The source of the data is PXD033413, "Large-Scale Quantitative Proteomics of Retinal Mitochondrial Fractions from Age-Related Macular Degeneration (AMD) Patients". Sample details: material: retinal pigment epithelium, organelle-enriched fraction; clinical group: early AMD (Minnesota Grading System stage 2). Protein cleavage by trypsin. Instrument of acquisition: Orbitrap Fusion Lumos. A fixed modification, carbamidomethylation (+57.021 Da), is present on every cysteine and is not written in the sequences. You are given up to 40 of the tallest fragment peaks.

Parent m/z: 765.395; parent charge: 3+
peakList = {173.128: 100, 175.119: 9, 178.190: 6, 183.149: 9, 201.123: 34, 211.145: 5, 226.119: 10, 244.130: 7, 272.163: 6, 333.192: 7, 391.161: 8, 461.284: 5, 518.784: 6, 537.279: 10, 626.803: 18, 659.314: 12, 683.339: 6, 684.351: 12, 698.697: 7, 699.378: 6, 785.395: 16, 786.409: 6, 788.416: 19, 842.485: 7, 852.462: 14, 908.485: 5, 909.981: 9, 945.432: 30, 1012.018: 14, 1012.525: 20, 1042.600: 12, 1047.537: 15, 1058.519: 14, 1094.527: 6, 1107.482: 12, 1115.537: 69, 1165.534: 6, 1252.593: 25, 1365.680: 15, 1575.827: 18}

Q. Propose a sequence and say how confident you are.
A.
* SLAGFDKPILHGLCTFGFSAR [99%]

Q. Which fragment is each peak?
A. 173.128: a2, 175.119: y1, 183.149: int. PI-CO, 201.123: b2, 211.145: int. PI, 244.130: int. DK, 272.163: b3, 333.192: y3, 391.161: int. AGFD, 537.279: y5, 626.803: y11^2+, 683.339: y12^2+, 684.351: y6, 698.697: y19^3+, 785.395: y7, 788.416: y14^2+, 852.462: y15^2+, 909.981: y16^2+, 945.432: y8, 1012.018: y18^2+, 1012.525: y18^2+ 13C, 1042.600: b10, 1047.537: y19^2+, 1058.519: y9, 1115.537: y10, 1252.593: y11, 1365.680: y12, 1575.827: y14